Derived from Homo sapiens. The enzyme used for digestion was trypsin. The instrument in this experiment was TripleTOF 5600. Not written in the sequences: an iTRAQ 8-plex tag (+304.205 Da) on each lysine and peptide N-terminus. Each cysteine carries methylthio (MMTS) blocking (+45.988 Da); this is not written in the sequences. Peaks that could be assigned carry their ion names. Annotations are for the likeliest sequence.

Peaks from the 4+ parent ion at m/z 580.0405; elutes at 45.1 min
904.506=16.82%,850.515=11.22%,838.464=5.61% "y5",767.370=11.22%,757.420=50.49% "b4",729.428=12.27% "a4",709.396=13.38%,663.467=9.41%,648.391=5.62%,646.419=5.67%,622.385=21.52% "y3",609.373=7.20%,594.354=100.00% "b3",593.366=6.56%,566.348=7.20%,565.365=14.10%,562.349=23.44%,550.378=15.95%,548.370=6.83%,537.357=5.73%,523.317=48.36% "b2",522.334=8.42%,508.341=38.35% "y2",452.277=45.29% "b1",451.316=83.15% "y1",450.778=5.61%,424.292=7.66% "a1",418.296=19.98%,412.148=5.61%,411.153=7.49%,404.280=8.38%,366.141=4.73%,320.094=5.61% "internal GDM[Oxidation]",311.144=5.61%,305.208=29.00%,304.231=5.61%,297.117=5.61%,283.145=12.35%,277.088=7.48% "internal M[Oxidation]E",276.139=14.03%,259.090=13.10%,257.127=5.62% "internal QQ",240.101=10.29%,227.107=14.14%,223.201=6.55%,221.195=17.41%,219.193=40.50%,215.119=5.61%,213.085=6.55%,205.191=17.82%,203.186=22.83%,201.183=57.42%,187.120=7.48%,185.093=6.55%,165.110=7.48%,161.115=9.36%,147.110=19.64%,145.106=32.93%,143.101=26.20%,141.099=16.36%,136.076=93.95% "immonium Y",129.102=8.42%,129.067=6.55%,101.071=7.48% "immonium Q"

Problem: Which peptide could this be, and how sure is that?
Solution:
* FAAYFQQGDM[Oxidation]ESNGK - 0.99

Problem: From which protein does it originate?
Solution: Glucose-6-phosphate isomerase (GPI, P06744), residues 348 to 362.

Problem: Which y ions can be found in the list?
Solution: y1, y2, y3 and y5.